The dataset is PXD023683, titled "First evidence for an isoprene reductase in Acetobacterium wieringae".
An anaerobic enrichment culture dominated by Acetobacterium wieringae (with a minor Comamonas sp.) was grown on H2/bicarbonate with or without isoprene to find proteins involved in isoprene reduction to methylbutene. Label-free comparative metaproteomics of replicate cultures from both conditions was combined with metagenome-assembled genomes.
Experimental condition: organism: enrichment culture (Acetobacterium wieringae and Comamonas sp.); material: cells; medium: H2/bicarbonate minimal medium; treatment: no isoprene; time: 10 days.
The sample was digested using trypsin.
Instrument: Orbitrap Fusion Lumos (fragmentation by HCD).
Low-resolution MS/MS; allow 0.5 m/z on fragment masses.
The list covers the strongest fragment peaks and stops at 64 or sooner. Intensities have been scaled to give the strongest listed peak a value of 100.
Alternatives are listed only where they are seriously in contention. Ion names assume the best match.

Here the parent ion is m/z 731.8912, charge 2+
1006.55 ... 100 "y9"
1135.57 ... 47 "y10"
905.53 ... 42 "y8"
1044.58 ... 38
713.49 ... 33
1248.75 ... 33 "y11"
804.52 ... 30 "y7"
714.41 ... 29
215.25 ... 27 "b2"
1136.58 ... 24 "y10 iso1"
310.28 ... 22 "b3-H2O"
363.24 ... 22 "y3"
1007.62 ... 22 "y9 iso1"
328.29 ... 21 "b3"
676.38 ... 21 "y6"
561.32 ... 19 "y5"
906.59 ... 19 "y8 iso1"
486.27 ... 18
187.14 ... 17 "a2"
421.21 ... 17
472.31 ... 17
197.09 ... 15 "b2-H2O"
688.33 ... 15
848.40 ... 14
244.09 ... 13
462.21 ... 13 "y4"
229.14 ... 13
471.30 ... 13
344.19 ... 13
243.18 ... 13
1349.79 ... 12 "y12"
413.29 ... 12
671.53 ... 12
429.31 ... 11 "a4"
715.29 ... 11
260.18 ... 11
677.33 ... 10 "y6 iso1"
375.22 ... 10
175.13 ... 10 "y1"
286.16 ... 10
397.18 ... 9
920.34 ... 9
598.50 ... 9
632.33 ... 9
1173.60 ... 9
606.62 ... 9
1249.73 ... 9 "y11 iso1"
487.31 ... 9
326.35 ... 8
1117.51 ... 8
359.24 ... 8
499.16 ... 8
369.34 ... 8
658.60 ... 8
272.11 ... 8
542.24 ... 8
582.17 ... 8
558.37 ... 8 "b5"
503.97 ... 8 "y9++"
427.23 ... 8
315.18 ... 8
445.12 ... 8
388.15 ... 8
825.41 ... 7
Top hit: ITLETTQDVVSTR 0.99
Molecular formula: C61H107N17O24
Monoisotopic mass: 1461.7675 Da
Mass error: +0.2 ppm
Intensity explained: 54%
Bond coverage: 11 of 12
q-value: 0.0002
Measured neutral mass: 1461.768 Da
Order not fixed by the main ion series: S11-T12